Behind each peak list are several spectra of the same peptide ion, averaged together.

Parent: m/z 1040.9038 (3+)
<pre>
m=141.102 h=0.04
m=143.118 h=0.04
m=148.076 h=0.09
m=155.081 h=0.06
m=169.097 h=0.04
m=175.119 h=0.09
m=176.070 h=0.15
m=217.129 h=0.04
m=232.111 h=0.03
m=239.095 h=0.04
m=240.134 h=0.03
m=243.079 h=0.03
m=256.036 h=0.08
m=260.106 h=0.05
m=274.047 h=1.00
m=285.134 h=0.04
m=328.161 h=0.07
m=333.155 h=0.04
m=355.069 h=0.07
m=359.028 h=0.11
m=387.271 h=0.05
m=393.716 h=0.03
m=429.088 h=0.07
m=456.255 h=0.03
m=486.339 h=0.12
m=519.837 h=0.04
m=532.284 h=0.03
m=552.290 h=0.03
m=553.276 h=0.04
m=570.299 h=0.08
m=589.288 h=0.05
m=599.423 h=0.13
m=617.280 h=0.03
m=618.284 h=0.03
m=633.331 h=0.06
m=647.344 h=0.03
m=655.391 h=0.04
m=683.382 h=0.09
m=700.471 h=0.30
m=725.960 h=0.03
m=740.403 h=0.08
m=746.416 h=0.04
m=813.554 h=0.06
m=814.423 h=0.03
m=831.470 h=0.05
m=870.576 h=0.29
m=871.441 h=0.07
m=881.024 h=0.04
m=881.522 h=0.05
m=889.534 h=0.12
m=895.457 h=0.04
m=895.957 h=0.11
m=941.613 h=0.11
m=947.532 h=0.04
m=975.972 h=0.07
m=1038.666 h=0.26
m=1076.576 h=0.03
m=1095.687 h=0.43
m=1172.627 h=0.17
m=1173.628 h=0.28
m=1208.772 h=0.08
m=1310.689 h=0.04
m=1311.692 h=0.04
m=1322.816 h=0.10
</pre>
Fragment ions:
y1: 175.119
int(AGAQ): 328.161
y3: 387.271
y4: 486.339
y10^2: 519.837
y5: 599.423
y6: 700.471
y14^2: 725.960
y7: 813.554
y8: 870.576
y18-NH3^2: 881.024
y18-NH3^2 M+1: 881.522
y18^2: 889.534
y9: 941.613
y10: 1038.666
y11: 1095.687
y12: 1208.772
y13: 1322.816
Top hit: PIDVSRYGVIY[Phospho]AGAQKNIGPAGLTIVIVR 55%; or PIDVS[Phospho]RYGVIYAGAQKNIGPAGLTIVIVR 25%; or PIDVSRY[Phospho]GVIYAGAQKNIGPAGLTIVIVR 15%
The doubt is over which residue is modified.
Protein: Phosphoserine aminotransferase (serC, P23721)
Organism: Escherichia coli

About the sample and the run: Source species: Escherichia coli. The technique used to fragment the peptides was HCD.